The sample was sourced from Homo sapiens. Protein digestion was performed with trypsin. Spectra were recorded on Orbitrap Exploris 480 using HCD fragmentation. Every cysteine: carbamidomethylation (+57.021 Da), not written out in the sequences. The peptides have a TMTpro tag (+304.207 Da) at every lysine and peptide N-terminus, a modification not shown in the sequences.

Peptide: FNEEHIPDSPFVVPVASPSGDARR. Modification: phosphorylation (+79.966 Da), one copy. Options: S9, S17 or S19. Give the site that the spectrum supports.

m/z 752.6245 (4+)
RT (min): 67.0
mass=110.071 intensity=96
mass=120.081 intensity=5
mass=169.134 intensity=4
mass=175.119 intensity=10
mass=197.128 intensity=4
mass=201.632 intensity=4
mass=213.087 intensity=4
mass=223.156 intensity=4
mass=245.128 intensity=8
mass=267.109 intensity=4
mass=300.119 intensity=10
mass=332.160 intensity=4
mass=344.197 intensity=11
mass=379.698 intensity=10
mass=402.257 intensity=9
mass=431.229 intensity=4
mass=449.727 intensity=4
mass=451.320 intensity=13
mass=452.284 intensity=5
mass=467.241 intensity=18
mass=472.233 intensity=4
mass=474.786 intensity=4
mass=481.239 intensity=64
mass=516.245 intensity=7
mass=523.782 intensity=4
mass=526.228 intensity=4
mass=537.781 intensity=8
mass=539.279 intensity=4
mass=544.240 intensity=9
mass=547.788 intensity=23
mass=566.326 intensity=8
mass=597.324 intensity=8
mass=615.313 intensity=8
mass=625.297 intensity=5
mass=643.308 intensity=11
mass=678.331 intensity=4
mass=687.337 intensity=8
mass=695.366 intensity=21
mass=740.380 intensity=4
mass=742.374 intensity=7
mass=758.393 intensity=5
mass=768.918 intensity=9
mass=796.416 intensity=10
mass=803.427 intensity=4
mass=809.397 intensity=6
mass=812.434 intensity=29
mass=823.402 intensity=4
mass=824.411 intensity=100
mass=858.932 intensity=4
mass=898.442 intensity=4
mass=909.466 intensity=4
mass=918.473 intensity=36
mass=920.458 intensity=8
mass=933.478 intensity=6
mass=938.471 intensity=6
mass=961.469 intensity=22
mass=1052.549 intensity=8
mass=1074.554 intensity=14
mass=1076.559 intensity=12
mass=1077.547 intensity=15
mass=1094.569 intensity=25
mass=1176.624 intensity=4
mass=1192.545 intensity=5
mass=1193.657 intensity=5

S17 is the modified position, so the peptide reads FNEEHIPDSPFVVPVAS(+79.97)PSGDARR. Placement on S17 fits y(7)^2 at 379.698 and y(7) at 758.393; placement on S19 does not. b(9)^2 at 687.337, b(11)^2 at 809.397 and y(11) at 1192.545: consistent with S17, not with S9.

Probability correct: 0.98
Assignments:
824.411	b(4)
110.071	immonium H
481.239	b(5)^2
918.473	y(18)-H3PO4^2
812.434	y(16)-H3PO4^2
1094.569	y(11)-H3PO4
547.788	y(11)-H3PO4^2
961.469	b(5)
695.366	b(3)
1074.554	b(6)
1076.559	b(17)-H3PO4^2
344.197	internal-PFV
643.308	internal-PDSPFV
300.119	internal-PDS
379.698	y(7)^2
796.416	a(4)
175.119	y(1)
768.918	y(15)-H3PO4^2
402.257	y(3)
544.240	internal-PDSPF
566.326	b(2)
537.781	b(6)^2
245.128	internal-PF
687.337	b(9)^2
597.324	y(12)-H3PO4^2
809.397	b(11)^2
933.478	a(5)
758.393	y(7)
1192.545	y(11)
452.284	b(1)
120.081	immonium F
267.109	internal-EH
213.087	internal-PD
431.229	internal-SPFV
449.727	y(9)-H3PO4^2
858.932	b(12)^2
332.160	internal-SPF
197.128	internal-VP
740.380	y(7)-H2O
898.442	y(9)-H3PO4
472.233	b(5)-H2O^2
169.134	internal-VP-CO
201.632	y(3)^2